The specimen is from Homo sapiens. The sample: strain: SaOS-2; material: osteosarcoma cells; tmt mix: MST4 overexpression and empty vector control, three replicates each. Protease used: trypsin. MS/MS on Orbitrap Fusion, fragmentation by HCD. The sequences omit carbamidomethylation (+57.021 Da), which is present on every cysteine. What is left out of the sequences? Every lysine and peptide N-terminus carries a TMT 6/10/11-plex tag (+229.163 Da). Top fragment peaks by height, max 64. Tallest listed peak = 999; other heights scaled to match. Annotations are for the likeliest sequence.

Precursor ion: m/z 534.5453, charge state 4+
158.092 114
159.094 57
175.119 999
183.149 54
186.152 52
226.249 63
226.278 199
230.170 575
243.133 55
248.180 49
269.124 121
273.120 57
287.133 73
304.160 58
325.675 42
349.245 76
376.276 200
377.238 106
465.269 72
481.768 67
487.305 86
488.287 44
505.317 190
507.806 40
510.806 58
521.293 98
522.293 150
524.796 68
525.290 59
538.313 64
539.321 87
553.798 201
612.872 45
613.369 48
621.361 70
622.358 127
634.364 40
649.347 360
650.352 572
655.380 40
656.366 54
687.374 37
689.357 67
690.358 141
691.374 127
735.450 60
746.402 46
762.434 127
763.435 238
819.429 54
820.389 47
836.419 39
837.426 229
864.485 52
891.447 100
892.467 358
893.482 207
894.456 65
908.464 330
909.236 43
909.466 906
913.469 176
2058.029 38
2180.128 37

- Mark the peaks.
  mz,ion
230.17,intact tag
650.35,b8-NH3 2+
553.80,b6 2+
376.28,y1
505.32,y2
691.37,y4
762.43,y5
487.31,y2-H2O
819.43,y6
488.29,y2-NH3
634.36,y3
687.37,b9 2+

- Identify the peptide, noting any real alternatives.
  M[Oxidation]GGEEKPIGAGEEK
Estimated probability: 99%

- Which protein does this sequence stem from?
  Threonine--tRNA ligase 1, cytoplasmic (TARS1, P26639), residues 13 to 26.